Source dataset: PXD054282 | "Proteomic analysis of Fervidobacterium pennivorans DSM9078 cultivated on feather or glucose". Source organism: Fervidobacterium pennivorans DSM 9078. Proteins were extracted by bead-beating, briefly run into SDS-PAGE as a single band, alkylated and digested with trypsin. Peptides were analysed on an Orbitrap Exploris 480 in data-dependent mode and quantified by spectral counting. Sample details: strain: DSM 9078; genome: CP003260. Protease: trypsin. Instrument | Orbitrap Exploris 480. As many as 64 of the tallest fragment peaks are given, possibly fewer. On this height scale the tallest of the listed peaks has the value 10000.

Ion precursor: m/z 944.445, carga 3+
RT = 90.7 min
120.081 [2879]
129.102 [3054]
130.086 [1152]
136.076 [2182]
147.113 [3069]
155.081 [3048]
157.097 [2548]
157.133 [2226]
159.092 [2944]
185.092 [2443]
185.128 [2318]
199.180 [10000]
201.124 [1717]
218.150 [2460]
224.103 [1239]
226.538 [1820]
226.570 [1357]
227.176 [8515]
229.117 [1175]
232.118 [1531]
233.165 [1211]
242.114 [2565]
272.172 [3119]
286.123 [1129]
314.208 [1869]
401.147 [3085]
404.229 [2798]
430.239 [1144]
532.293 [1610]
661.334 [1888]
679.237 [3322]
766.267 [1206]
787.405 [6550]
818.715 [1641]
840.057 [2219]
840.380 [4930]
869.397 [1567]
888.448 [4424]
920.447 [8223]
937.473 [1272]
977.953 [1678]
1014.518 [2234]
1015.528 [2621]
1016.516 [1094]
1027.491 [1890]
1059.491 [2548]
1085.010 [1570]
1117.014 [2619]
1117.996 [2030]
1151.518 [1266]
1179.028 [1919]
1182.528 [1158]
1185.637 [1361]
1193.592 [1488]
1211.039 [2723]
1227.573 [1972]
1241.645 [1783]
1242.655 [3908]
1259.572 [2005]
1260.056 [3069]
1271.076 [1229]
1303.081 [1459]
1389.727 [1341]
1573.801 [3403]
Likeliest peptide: LLSPGMDYDPMRAQTAM[Oxidation]YIEQWAK (moderate, 75%); else LLSPGMDYDPM[Oxidation]RAQTAMYIEQWAK (very weak, 25%)
Too few site-determining ions to place the modification firmly.
From protein: ABC-type dipeptide transport system, periplasmic component (Ferpe_1462, H9UDD8); Position in protein: 441-464; Precursor neutral mass: 2830.313 Da
Identified fragments for the first candidate:
129.102,y1-H2O
130.086,y1-NH3
136.076,imm Y
147.113,y1
159.092,imm W
199.180,a2
201.124,y2-NH3
218.150,y2
224.103,int(SPG-H2O)
227.176,b2
242.114,int(SPG)
286.123,int(PGM)
314.208,b3
401.147,int(PGMD)
404.229,y3
532.293,y4
661.334,y5
679.237,int(PGMDYD)
888.448,y15-CH4SO++
920.447,y15++
937.473,y7
977.953,y16++
1027.491,y17-CH4SO++
1059.491,y17++
1085.010,y18-CH4SO++
1117.014,y18++
1182.528,y19++
1211.039,y20++
1227.573,y21-CH4SO++
1259.572,y21++
1271.076,y22-CH4SO++
1303.081,y22++